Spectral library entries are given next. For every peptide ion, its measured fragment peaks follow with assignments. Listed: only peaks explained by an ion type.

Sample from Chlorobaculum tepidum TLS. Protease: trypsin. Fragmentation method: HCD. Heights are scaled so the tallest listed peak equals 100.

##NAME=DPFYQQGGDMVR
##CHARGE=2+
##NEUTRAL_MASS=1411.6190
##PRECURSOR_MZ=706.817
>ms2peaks
185.092 | 34% a2
186.087 | 20% internal QG
213.087 | 50% b2
217.133 | 14% internal PF-CO
245.128 | 9% internal PF
257.124 | 5% internal QQ
274.187 | 5% y2
292.129 | 15% internal YQ
342.145 | 15% b3-H2O
346.140 | 5% internal DMV
360.156 | 64% b3
405.228 | 36% y3
408.191 | 5% internal PFY
420.191 | 4% internal YQQ
436.706 | 6% y8-H2O^2+
495.223 | 11% a4
520.255 | 4% y4
523.218 | 10% b4
577.276 | 9% y5
634.298 | 67% y6
649.304 | 5% y11^2+
651.276 | 7% b5
744.346 | 14% y7-H2O
745.330 | 21% y7-NH3
762.356 | 62% y7
872.403 | 15% y8-H2O
873.389 | 30% y8-NH3
890.415 | 89% y8
1036.460 | 5% y9-NH3
1053.478 | 100% y9
1183.516 | 4% y10-NH3
1200.545 | 35% y10
Reliability: secure

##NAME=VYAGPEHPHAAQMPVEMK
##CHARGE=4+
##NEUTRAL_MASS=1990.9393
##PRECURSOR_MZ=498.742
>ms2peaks
235.144 | 100% a2
260.143 | 6% y2-H2O
263.139 | 36% b2
278.154 | 41% y2
302.162 | 22% y5^2+
326.171 | 46% internal PVE
364.164 | 8% internal PEH
389.186 | 33% y3-H2O
407.196 | 20% y3
421.184 | 8% internal GPEH
457.212 | 16% internal MPVE
505.252 | 11% internal PHAAQ
506.264 | 19% y4
530.254 | 6% b10^2+
534.590 | 6% y14^3+
553.598 | 6% y15^3+
565.773 | 9% b11^2+
603.318 | 100% y5
619.804 | 11% y11^2+
629.802 | 14% b12^2+
636.292 | 7% internal PHAAQM
734.357 | 18% y6
754.350 | 5% b7
801.383 | 5% y14^2+
829.892 | 14% y15^2+
845.393 | 8% y7-NH3
862.415 | 7% y7
865.410 | 7% y16^2+
933.453 | 10% y8
1004.489 | 11% y9
1130.537 | 8% b11
1238.599 | 16% y11
Reliability: secure

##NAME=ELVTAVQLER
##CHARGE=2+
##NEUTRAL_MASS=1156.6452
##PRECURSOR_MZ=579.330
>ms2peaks
183.113 | 3% internal VT-H2O
201.123 | 8% internal VT
215.139 | 57% a2
225.124 | 10% b2-H2O
228.133 | 2% internal VQ
243.134 | 42% b2
272.160 | 3% internal VTA
304.162 | 4% y2
322.689 | 2% y5^2+
324.193 | 4% b3-H2O
342.202 | 2% b3
400.219 | 3% y3-NH3
417.246 | 9% y3
425.240 | 9% b4-H2O
496.279 | 2% b5-H2O
528.277 | 3% y4-NH3
545.304 | 20% y4
644.373 | 39% y5
715.409 | 51% y6
799.432 | 2% y7-NH3
816.457 | 100% y7
915.525 | 46% y8
Reliability: secure

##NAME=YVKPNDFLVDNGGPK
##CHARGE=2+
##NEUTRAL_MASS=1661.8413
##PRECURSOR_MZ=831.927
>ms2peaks
212.102 | 13% internal GGP
226.155 | 22% y2-H2O
235.144 | 100% a2
244.165 | 37% y2
263.139 | 19% b2
301.187 | 13% y3
327.130 | 55% internal PND
358.209 | 67% y4
377.146 | 14% internal NDF
455.225 | 22% y5-NH3
472.251 | 33% y5
474.199 | 26% internal PNDF
490.230 | 14% internal NDFL
570.255 | 24% y6-NH3
587.281 | 47% y6
686.349 | 46% y7
700.862 | 43% y13^2+
701.358 | 64% y13^2+ M+1
799.423 | 16% y8
929.473 | 17% y9-NH3
1061.529 | 15% y10
1255.599 | 26% y12-NH3
1272.618 | 78% y12
Reliability: secure

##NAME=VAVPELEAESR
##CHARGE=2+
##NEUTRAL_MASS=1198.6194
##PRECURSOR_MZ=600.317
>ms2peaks
197.129 | 2% internal VP
199.108 | 10% internal PE-CO
227.103 | 17% internal PE
262.151 | 8% y2
270.181 | 4% b3
340.186 | 4% internal PEL
391.194 | 2% y3
456.725 | 3% y8-H2O^2+
462.231 | 10% y4
465.730 | 36% y8^2+
469.230 | 2% internal PELE
515.264 | 3% y9^2+
540.268 | 1% internal PELEA
573.264 | 1% y5-H2O
591.274 | 13% y5
669.309 | 2% internal PELEAE
704.357 | 32% y6
815.391 | 2% y7-H2O
833.400 | 21% y7
912.442 | 2% y8-H2O
913.427 | 3% y8-NH3
930.452 | 100% y8
1029.520 | 6% y9
1100.559 | 3% y10
Reliability: secure